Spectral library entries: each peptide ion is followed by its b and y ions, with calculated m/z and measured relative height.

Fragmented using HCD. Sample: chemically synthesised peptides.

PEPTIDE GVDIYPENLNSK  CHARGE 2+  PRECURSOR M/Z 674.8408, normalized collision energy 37
147.113	3	y1
157.097	45	b2
234.145	9	y2
272.124	100	b3
348.188	21	y3
385.208	6	b4
401.209	8	y7++
461.272	12	y4
575.315	20	y5
704.357	9	y6
801.410	76	y7
964.473	23	y8
1192.584	1	y10

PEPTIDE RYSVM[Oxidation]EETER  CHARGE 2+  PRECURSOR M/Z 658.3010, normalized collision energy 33
175.119	100	y1
405.209	40	y3
534.252	40	y4
911.393	20	b7
1141.483	20	b9

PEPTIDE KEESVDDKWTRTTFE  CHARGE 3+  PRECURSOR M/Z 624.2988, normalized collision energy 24
148.060	29	y1
258.145	3	b2
295.129	16	y2
387.187	5	b3
396.177	1	y3
466.222	4	b8++
470.730	12	y7++
474.219	4	b4
497.224	1	y4
534.777	19	y8++
559.262	15	b9++
573.288	8	b5
592.291	100	y9++
649.804	4	y10++
653.325	8	y5
687.836	4	b11++
688.315	53	b6
699.338	2	y11++
738.360	3	b12++
742.854	9	y12++
754.373	34	y6
788.884	14	b13++
803.342	18	b7
807.376	22	y13++
862.418	21	b14++
871.897	52	y14++
931.437	9	b8
940.452	35	y7

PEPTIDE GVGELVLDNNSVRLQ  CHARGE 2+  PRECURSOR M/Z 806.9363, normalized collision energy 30
147.076	5	y1
157.097	7	b2
214.119	9	b3
260.160	6	y2
343.161	17	b4
416.262	17	y3
456.245	24	b5
515.330	5	y4
555.314	16	b6
602.362	9	y5
716.405	9	y6
830.448	23	y7
945.475	60	y8
1058.559	100	y9
1157.627	52	y10
1270.711	19	y11
1353.712	3	b13
1456.775	6	y13

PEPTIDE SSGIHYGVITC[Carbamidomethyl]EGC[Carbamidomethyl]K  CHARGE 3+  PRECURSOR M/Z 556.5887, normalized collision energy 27
147.113	4	y1
175.071	9	b2
307.143	2	y2
327.123	11	y5++
351.664	1	b7++
364.165	15	y3
377.647	30	y6++
401.198	6	b8++
434.189	11	y7++
457.740	5	b9++
482.236	5	b5
493.208	25	y4
508.264	12	b10++
645.299	4	b6
653.238	55	y5
662.295	10	y11++
702.321	11	b7
718.837	1	y12++
747.347	40	y13++
754.286	100	y6
790.863	16	y14++
801.389	87	b8
867.370	14	y7
914.473	28	b9
1015.521	4	b10
1023.460	5	y9
1186.523	4	y10

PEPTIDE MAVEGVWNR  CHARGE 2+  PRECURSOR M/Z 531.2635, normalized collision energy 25
175.119	2	y1
203.085	74	b2
289.162	5	y2
302.153	35	b3
380.690	1	y6++
430.225	28	y7++
431.196	12	b4
465.743	3	y8++
475.241	32	y3
488.217	5	b5
574.310	10	y4
587.286	5	b6
631.331	84	y5
760.374	100	y6
859.442	72	y7
930.479	34	y8

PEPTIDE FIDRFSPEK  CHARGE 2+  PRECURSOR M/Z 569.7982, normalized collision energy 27
147.113	78	y1
261.160	12	b2
276.155	5	y2
373.208	52	y3
376.187	7	b3
382.208	16	y6++
383.698	6	b6++
432.224	11	b7++
439.722	4	y7++
460.240	8	y4
496.264	12	y8++
496.745	8	b8++
532.288	8	b4
607.309	4	y5
679.356	9	b5
763.410	10	y6
766.388	75	b6
863.441	2	b7
878.437	31	y7
991.521	6	y8
992.484	100	b8

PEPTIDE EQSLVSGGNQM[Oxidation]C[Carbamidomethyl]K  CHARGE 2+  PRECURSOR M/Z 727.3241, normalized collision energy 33
147.113	6	y1
258.108	32	b2
307.143	16	y2
345.140	19	b3
454.179	16	y3
458.225	10	b4
557.293	3	b5
582.237	5	y4
644.325	2	b6
696.280	5	y5
753.302	13	y6
810.323	44	y7
897.355	100	y8
996.424	42	y9
1109.508	9	y10
1196.540	21	y11

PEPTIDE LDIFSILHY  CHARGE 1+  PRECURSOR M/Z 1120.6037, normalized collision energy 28
319.140	100	y2
342.202	16	b3
432.224	53	y3
545.308	16	y4
576.303	33	b5
632.340	18	y5
689.387	48	b6
779.409	26	y6
939.530	71	b8

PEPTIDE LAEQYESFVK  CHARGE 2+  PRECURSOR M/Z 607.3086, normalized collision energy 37
147.113	49	y1
185.128	100	b2
246.181	44	y2
314.171	14	b3
386.697	1	y6++
393.250	31	y3
442.230	7	b4
480.282	81	y4
609.324	49	y5
772.388	77	y6
900.446	24	y7
1029.489	33	y8
1100.526	33	y9

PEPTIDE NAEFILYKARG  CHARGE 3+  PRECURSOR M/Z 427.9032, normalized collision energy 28
186.087	16	b2
216.140	5	y4++
232.140	2	y2
297.672	16	y5++
303.178	26	y3
315.130	5	b3
354.214	60	y6++
410.756	49	y7++
431.272	39	y4
484.290	100	y8++
548.811	55	y9++
584.330	41	y10++
594.336	66	y5
707.420	60	y6
820.504	16	y7
967.572	4	y8

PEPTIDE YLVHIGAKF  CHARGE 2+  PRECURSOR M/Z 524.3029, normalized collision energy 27
166.086	92	y1
277.155	84	b2
294.181	14	y2
336.695	16	y6++
365.218	3	y3
376.223	8	b3
377.716	3	b7++
386.229	50	y7++
422.240	27	y4
441.763	28	b8++
442.771	22	y8++
513.282	33	b4
535.324	31	y5
626.366	25	b5
672.383	66	y6
683.388	10	b6
754.425	48	b7
771.451	100	y7
884.535	16	y8